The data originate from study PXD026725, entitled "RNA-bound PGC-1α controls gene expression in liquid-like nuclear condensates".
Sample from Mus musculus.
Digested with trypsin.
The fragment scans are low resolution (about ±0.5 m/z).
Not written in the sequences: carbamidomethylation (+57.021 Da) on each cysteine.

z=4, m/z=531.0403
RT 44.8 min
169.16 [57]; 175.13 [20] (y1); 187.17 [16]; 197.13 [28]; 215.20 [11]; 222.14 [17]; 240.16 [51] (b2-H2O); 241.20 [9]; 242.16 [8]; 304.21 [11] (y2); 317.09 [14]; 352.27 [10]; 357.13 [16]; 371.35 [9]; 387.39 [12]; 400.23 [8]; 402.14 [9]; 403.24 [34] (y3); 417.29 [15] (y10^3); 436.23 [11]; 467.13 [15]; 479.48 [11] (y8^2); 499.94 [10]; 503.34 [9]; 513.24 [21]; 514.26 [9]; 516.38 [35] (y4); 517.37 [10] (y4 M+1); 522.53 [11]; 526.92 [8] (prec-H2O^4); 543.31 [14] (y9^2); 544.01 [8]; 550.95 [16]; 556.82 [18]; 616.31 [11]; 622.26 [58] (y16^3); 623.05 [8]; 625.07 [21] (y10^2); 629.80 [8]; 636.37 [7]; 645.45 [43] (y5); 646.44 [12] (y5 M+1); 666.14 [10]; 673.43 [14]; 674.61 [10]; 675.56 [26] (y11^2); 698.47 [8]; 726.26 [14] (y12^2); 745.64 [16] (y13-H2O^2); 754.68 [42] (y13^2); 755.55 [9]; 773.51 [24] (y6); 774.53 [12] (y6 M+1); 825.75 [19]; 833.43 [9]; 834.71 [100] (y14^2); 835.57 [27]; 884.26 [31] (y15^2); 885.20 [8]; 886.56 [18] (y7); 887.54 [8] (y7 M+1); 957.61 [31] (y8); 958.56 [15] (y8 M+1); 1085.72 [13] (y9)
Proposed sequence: EKPVCGTTYKALKEIVER (99%)
Mods: only the fixed ones
Error: +1.0 ppm
Explained intensity: 58%
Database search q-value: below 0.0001
From protein: Caprin-1 (Caprin1, Q60865)
Measured neutral mass: 2120.132 Da
Stretches of unproven order: E1-K2